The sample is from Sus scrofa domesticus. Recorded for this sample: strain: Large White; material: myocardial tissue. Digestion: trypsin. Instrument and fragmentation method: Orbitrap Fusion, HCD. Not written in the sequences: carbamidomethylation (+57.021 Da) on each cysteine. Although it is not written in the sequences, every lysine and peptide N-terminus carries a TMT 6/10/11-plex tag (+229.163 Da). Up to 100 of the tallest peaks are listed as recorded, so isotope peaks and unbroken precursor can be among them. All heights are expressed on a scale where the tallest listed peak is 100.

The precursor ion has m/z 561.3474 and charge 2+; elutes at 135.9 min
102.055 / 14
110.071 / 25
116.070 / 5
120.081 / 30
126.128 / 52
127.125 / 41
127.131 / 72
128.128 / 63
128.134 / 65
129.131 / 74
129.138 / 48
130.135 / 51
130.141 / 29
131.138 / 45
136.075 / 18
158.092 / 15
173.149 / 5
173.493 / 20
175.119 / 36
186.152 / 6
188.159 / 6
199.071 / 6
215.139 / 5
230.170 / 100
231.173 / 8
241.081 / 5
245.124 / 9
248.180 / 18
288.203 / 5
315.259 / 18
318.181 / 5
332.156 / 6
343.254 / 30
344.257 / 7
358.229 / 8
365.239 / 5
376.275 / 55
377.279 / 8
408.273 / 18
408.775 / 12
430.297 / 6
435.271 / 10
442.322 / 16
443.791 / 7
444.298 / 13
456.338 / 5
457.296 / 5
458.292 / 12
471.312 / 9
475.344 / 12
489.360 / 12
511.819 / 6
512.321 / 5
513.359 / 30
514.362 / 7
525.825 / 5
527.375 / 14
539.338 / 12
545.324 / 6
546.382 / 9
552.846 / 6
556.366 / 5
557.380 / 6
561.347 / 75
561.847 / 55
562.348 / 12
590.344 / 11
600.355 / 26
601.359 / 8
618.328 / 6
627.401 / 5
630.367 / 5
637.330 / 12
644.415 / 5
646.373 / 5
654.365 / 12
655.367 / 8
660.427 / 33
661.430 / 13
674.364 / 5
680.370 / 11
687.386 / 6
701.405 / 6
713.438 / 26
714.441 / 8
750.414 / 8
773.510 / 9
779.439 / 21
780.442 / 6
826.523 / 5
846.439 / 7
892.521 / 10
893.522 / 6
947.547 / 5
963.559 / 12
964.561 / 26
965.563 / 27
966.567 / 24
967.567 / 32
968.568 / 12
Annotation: 175.119 (y1+), 680.370 (y6+), 779.439 (y7+), 343.254 (b1+), 442.322 (b2+), 513.359 (b3+), 660.427 (b4+), 773.510 (b5+), 158.092 (y1-NH3+), 245.124 (y2-NH3+), 332.156 (y3-NH3+), 315.259 (a1+), 561.347 (precursor++), 318.181 (internal VAF), 120.081 (immonium F), 230.170 (whole tag), 126.128 (reporter), 127.125 (reporter), 127.131 (reporter), 128.128 (reporter), 128.134 (reporter), 129.131 (reporter), 129.138 (reporter), 130.135 (reporter), 130.141 (reporter), 131.138 (reporter), 231.173 (whole tag isotope), 344.257 (b1+ isotope), 514.362 (b3+ isotope), 561.847 (precursor++ isotope), 562.348 (precursor++ 2nd isotope), 661.430 (b4+ isotope), 780.442 (y7+ isotope)
Proposed peptide: LVAFLSSR
Probability correct: 0.99
Error: -0.4 ppm; Precursor neutral mass: 1120.680 Da; Order not shown by the fragments: none